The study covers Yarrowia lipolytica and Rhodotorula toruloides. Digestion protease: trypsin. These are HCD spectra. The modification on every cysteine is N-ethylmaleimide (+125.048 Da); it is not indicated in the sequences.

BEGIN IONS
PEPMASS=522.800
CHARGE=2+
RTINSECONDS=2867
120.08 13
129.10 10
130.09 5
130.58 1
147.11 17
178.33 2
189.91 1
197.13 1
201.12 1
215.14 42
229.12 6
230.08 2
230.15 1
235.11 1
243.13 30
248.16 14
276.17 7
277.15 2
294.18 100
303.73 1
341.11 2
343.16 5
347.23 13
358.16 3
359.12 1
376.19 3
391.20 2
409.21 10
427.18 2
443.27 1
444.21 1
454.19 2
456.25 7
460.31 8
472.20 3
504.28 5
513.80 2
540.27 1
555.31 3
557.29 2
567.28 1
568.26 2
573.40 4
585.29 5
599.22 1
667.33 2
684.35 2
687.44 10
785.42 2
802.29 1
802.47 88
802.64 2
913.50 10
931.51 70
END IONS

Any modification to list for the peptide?
None.

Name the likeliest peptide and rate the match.
IEDNLLVTK
Certainty: confident, 99%

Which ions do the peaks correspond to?
129.10 is y1-H2O, 130.09 is y1-NH3, 147.11 is y1, 201.12 is internal VT, 215.14 is a2, 230.08 is internal DN, 230.15 is y2-H2O, 243.13 is b2, 248.16 is y2, 341.11 is internal EDN-H2O, 343.16 is internal DNL, 347.23 is y3, 358.16 is b3, 359.12 is internal EDN, 444.21 is a4, 454.19 is b4-H2O, 456.25 is internal DNLL, 460.31 is y4, 472.20 is b4, 513.80 is prec-H2O 2+, 557.29 is a5, 567.28 is b5-H2O, 568.26 is b5-NH3, 573.40 is y5, 585.29 is b5, 687.44 is y6, 802.47 is y7, 913.50 is y8-H2O, 931.51 is y8